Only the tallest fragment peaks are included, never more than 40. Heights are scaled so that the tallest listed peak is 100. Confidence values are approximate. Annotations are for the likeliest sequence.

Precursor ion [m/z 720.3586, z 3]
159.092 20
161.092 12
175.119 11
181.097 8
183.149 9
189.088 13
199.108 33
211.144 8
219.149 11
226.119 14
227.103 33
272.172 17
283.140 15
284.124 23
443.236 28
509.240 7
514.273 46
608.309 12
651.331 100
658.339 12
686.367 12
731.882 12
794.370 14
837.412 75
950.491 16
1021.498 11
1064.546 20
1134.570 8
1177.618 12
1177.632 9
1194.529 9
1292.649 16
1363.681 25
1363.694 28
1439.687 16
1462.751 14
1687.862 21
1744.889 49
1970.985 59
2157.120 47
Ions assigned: {"y1+": 175.119, "y2+": 272.172, "y4+": 443.236, "y5+": 514.273, "y6+": 651.331, "y7+": 837.412, "y8+": 950.491, "y9+": 1064.546, "y10+": 1177.618, "y11+": 1292.649, "y12+": 1363.681, "y13+": 1462.751, "y13++": 731.882, "y15+": 1687.862, "y16+": 1744.889, "y18+": 1970.985, "b2+": 189.088, "a2+": 161.092, "internal TP-H2O": 181.097, "internal TP": 199.108, "internal PQ": 226.119, "internal PE": 227.103, "internal GPQ": 283.140, "internal PEG": 284.124, "immonium W": 159.092}
Putative peptide: STPEGPQVADLNIWHAGNPR (confidence 99%)
Theoretical neutral mass: 2158.0556 Da | Share of listed intensity explained: 76% | Bond coverage: 15 of 19 | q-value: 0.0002 | Termini: one end was not made by the enzyme | Residues the ladder does not order: S1-T2, P3-E4, P6-Q7, G17-N18

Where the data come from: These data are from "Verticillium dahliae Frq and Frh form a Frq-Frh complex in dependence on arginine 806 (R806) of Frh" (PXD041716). The sample material stems from Verticillium dahliae JR2. Sample details: strain: JR2; material: mycelium; medium: simulated xylem medium; time: 2 days; extract: GFP pull-down eluate. Proteins were digested with trypsin. Tandem mass spectra were obtained on Q Exactive HF. Note that fragments of known charge are reported as if singly charged.